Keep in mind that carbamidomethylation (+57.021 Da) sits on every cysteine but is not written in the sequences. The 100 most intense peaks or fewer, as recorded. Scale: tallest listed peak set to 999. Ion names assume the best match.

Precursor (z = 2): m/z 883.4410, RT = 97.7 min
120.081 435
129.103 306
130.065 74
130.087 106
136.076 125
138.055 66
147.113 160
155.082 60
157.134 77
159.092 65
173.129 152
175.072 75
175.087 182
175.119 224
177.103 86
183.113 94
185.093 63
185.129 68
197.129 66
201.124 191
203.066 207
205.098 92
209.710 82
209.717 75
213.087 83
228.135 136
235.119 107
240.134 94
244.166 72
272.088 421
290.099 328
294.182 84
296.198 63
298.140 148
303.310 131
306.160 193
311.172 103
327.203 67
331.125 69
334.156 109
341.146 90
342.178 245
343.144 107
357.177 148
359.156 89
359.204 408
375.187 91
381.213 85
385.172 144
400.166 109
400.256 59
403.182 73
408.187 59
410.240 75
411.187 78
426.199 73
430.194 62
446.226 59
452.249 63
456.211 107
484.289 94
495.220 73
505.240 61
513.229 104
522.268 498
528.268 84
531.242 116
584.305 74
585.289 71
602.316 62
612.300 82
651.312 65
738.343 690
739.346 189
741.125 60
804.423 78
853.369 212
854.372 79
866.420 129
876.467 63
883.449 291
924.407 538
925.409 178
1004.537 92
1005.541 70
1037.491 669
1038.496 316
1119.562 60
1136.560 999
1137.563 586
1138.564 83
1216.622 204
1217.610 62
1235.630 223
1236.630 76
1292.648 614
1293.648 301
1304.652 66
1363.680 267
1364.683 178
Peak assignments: Imm-Y (136.076), int. LA-CO (157.134), int. SL-CO (173.129), a2 (175.072), y1 (175.119), int. SL-H2O (183.113), int. PS (185.093), int. LA (185.129), int. SL (201.124), b2 (203.066), int. AGV (228.135), b3-H2O (272.088), b3 (290.099), int. AGVV (327.203), y3-NH3 (342.178), y3 (359.204), a4 (375.187), b4-H2O (385.172), b4 (403.182), b5-H2O (456.211), y4-NH3 (505.240), b6-H2O (513.229), y4 (522.268), b6 (531.242), b7-H2O (612.300), y5 (651.312), y6 (738.343), y6 M+1 (739.346), y7 (853.369), y7 M+1 (854.372), y8 (924.407), y8 M+1 (925.409), y9 (1037.491), y9 M+1 (1038.496), y10 (1136.560), y10 M+1 (1137.563), y10 M+2 (1138.564), y11-H2O (1217.610), y11 (1235.630), y11 M+1 (1236.630), y12 (1292.648), y12 M+1 (1293.648), y13 (1363.680), y13 M+1 (1364.683)
Ranking:
1) SDSLAGVVIADSEYPSR [99%]
Precursor error: +8.2 ppm
Share of listed intensity explained: 64%
Bonds covered: 14 of 16
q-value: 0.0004
Species: Mus musculus
Precursor neutral mass: 1764.867 Da

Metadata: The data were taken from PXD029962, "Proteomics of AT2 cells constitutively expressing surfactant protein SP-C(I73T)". The sample material stems from Mus musculus. The sample: strain: C57BL/6J; material: isolated lung alveolar type 2 cells; genotype: Sftpc I73T knock-in with Emc3 deletion in AT2 cells (I73T/CreERT;Emc3 flox/flox). enzyme=trypsin. MS instrument: Q Exactive HF | fragmentation: HCD.